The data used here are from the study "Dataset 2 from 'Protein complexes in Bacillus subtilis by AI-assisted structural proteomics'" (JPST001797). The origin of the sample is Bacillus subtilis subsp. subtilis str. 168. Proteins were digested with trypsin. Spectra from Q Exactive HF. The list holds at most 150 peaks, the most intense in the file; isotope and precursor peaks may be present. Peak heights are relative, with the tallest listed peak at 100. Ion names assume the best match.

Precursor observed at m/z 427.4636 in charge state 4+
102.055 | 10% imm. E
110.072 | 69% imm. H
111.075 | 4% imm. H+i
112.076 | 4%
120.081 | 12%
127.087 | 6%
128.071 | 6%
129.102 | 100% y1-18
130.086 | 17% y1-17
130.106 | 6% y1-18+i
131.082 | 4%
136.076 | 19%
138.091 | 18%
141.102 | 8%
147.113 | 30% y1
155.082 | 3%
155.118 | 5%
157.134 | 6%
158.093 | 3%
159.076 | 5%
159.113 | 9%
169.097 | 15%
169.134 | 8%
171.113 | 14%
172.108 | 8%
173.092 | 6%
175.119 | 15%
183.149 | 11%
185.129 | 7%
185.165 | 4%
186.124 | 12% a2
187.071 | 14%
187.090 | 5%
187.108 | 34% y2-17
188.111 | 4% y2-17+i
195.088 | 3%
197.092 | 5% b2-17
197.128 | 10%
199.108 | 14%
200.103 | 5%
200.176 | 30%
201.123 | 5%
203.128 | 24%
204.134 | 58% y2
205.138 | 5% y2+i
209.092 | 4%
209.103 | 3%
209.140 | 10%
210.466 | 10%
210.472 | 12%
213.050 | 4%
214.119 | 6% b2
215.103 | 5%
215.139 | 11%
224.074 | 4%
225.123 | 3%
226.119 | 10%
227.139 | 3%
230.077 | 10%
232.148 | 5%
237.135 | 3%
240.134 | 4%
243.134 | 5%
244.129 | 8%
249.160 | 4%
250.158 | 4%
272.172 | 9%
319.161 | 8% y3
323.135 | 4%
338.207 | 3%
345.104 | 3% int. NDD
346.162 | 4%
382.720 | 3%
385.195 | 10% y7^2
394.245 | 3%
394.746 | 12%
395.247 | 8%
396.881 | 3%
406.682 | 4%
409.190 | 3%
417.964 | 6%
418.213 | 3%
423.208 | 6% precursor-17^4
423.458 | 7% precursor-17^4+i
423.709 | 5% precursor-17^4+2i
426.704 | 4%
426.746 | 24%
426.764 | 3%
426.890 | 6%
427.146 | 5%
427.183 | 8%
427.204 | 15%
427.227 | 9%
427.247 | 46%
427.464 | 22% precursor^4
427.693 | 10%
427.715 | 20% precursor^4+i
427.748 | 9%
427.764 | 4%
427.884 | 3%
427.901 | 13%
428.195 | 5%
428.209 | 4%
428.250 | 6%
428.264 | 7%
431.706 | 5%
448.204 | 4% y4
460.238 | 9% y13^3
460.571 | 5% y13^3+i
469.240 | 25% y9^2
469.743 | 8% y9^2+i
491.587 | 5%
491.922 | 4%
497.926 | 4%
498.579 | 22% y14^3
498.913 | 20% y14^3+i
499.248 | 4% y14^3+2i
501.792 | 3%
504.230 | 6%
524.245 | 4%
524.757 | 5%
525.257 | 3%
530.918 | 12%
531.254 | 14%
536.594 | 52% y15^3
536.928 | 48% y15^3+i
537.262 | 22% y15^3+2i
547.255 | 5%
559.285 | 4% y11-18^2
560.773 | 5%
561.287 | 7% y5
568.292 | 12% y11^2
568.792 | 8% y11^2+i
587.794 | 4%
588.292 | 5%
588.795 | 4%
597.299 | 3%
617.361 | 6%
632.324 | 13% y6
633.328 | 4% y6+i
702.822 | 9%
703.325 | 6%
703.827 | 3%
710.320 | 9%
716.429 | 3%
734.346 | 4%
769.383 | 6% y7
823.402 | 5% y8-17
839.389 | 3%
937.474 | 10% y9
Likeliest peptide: VNDDKPTPAHALEDGK
Estimated confidence: 99%
Lower-ranked matches: none
Chemical formula: C72H115N21O27; Theoretical neutral mass: 1705.8271 Da; Error: -1.1 ppm; Intensity explained: 48%; Organism: Bacillus subtilis; Neutral mass: 1705.825 Da; Order taken from the database: D4-K5, P6-T7, P8-A9